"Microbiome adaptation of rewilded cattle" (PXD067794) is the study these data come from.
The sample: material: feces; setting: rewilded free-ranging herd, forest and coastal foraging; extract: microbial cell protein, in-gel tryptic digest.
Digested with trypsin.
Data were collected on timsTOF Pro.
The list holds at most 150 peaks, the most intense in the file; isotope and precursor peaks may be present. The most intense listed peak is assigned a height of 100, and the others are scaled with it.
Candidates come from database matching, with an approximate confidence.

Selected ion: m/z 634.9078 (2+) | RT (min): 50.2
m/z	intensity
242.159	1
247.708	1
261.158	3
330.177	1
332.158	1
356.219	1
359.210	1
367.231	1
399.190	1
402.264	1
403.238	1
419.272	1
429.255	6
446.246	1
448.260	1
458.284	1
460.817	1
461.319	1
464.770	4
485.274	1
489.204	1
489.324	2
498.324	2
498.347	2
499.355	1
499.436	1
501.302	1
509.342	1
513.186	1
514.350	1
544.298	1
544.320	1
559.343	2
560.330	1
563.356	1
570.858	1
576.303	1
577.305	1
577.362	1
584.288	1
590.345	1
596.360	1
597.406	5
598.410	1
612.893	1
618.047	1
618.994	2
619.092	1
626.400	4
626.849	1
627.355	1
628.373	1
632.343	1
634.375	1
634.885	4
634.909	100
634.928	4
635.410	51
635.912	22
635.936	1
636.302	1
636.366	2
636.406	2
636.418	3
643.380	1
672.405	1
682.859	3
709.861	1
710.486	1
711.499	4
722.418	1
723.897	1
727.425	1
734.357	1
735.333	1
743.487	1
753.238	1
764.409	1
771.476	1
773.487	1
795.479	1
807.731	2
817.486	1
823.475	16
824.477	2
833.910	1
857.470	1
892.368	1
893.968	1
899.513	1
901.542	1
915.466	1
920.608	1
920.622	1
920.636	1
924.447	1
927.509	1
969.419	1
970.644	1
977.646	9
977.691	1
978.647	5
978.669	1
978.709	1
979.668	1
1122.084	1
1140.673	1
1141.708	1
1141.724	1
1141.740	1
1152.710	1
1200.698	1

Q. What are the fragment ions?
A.
| m/z | ion |
|---|---|
| 332.158 | b3-NH3 |
| 446.246 | b4 |
| 460.817 | y8^2+ |
| 489.324 | y9^2+ |
| 498.347 | y4 |
| 499.355 | y4 iso1 |
| 570.858 | y10^2+ |
| 597.406 | y5 |
| 598.410 | y5 iso1 |
| 626.400 | parent-NH3^2+ |
| 634.909 | parent^2+ |
| 635.410 | parent^2+ iso1 |
| 635.912 | parent^2+ iso2 |
| 672.405 | b6 |
| 710.486 | y6 |
| 771.476 | b7 |
| 920.622 | y8 |
| 977.646 | y9 |
| 978.647 | y9 iso1 |

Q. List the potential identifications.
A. KYGPIIVPIIR [very high, 99%]

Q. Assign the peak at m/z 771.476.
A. m/z 771.476 represents b7, namely the first 7 residues (KYGPIIV), charge 1+.

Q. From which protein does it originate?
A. Cathelicidin-5 (CATHL5, P54229), residues 147 to 157.